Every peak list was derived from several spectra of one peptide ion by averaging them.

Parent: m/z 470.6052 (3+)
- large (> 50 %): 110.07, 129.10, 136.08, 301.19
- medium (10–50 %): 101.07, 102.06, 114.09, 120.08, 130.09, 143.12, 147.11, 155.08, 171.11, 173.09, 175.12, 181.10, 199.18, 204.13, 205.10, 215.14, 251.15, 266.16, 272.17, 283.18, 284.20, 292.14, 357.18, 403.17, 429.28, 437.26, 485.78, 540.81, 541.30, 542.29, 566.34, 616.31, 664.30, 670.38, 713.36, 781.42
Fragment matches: 147.11 y1, 204.13 y2, 301.19 y3, 429.28 y4, 566.34 y5, 437.26 y8(2+), 485.78 y9(2+), 129.10 y1-18, 130.09 y1-17, 283.18 y3-18, 541.30 y10-17(2+), 181.10 b2-18, 114.09 a1, 171.11 a2, 284.20 a3, 155.08 int(PG), 251.15 int(HI), 266.16 int(HK), 292.14 int(PGH), 542.29 int(PGHIH), 670.38 int(PGHIHK), 101.07 imm(Q), 110.07 imm(H)
Plausible peptides:
- [Formyl]-IGIQPGHIHKPGK (confident, 99%)
Modifications: formylation on the N-terminus; Formula: C64H104N20O16; Protein: Succinate--CoA ligase [ADP-forming] subunit alpha (sucD, P0AGE9); Location: 135-147; Taxon: Escherichia coli; Order not fixed by the main ion series: I1-Q4, G6-I8

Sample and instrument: This sample is of Escherichia coli origin. The data were collected using HCD fragmentation.